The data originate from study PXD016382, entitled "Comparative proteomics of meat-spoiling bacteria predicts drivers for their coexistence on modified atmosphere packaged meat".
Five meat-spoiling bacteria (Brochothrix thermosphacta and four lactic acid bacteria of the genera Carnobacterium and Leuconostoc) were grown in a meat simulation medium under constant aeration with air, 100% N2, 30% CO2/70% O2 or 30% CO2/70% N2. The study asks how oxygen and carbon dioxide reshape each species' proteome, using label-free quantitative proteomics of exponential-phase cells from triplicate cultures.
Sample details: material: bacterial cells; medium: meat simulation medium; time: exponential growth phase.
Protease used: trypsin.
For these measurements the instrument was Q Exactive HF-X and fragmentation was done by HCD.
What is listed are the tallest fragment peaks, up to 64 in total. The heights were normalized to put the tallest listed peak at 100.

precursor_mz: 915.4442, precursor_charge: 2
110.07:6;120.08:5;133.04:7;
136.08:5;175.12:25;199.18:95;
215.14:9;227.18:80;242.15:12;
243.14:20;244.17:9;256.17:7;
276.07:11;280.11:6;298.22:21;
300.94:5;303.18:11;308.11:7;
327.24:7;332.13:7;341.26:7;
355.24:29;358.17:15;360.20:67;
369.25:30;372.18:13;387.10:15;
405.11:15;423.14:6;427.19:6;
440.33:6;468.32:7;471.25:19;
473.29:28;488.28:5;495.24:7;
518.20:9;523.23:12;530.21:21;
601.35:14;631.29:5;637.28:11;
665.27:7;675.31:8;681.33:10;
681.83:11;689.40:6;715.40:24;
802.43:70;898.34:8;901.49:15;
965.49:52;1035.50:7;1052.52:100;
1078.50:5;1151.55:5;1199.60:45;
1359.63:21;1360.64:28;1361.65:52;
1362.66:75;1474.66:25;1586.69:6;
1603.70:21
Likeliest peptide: ILEDC(+57.02)FSYSNQLGQR, very strong
Mods: carbamidomethylation on C5
Bond coverage: 13 of 14
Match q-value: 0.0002
Neutral mass: 1828.874 Da
Peak assignments: {"120.08": "immonium F", "133.04": "immonium C(cam)", "136.08": "immonium Y", "175.12": "y1", "199.18": "a2", "215.14": "int. LE-CO", "227.18": "b2", "242.15": "int. QL", "243.14": "int. LE", "276.07": "int. DC(+57.02)", "280.11": "int. C(+57.02)F-CO", "303.18": "y2", "308.11": "int. C(+57.02)F", "358.17": "int. LED", "360.20": "y3", "387.10": "int. EDC(+57.02)-H2O", "405.11": "int. EDC(+57.02)", "423.14": "int. DC(+57.02)F", "471.25": "b4", "473.29": "y4", "518.20": "int. LEDC(+57.02)", "601.35": "y5", "631.29": "b5", "715.40": "y6", "802.43": "y7", "965.49": "y8", "1035.50": "y9-NH3", "1052.52": "y9", "1199.60": "y10", "1359.63": "y11", "1360.64": "y11 iso1", "1474.66": "y12", "1586.69": "y13-NH3", "1603.70": "y13"}